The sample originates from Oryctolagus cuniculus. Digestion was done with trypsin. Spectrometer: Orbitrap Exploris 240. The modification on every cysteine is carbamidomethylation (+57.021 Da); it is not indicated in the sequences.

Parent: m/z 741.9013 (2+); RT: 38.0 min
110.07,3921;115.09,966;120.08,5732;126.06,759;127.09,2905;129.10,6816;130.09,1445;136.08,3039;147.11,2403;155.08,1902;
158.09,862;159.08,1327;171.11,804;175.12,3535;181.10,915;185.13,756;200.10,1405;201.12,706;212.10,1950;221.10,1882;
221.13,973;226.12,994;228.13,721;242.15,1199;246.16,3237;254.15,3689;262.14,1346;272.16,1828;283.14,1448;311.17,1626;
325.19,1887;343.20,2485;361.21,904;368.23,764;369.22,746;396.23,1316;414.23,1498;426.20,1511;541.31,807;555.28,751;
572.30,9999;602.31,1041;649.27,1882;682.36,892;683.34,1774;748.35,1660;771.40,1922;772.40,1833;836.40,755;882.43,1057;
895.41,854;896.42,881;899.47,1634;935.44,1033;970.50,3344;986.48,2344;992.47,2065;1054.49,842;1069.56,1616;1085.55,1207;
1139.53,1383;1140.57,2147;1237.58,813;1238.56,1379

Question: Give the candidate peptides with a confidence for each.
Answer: ASLAAVAQAQPNVDK
Certainty: 99%

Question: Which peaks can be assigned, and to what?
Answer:
* 572.30 = y5
* 129.10 = y1-18
* 254.15 = b3-18
* 970.50 = y9
* 343.20 = b4
* 147.11 = y1
* 771.40 = y7
* 325.19 = b4-18
* 272.16 = b3
* 683.34 = y6-17
* 899.47 = y8
* 311.17 = internal PNV
* 1069.56 = y10
* 426.20 = internal PNVD
* 414.23 = b5
* 130.09 = y1-17
* 262.14 = y2
* 159.08 = b2
* 396.23 = b5-18
* 242.15 = internal AAV
* 882.43 = y8-17
* 361.21 = y3
* 682.36 = y6-18
* 555.28 = y5-17

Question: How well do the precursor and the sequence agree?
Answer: theoretical_mz=741.8992; error=+2.9 ppm.